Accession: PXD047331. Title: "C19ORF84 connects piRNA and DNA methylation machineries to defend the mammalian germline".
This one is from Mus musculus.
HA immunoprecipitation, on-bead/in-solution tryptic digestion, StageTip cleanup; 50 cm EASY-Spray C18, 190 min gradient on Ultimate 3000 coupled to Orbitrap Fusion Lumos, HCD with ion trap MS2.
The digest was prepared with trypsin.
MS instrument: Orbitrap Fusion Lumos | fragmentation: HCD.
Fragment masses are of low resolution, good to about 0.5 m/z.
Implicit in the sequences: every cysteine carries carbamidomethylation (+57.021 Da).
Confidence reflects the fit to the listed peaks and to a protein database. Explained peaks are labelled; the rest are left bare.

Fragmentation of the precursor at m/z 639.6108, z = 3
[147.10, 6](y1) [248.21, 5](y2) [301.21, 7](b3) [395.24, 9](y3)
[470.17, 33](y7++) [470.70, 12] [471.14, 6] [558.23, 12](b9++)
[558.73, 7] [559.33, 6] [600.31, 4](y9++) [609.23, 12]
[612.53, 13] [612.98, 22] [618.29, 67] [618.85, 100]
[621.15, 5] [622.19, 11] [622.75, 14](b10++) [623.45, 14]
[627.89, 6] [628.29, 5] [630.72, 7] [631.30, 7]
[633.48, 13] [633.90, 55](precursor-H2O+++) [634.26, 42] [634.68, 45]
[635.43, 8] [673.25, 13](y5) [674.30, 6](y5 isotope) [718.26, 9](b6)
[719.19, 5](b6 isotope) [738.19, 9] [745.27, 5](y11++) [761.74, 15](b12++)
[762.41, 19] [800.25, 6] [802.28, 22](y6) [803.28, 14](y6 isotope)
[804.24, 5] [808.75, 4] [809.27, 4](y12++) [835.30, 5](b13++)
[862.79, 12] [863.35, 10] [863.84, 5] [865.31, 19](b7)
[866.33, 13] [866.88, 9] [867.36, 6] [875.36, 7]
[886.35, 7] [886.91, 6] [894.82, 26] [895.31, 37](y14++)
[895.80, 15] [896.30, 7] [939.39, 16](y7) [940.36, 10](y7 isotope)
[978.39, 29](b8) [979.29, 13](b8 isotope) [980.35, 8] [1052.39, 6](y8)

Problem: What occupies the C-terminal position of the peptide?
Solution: Lysine, written K.

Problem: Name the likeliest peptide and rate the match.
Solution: KGDQCEFLHEYDM(ox)TK
Reliability: near certain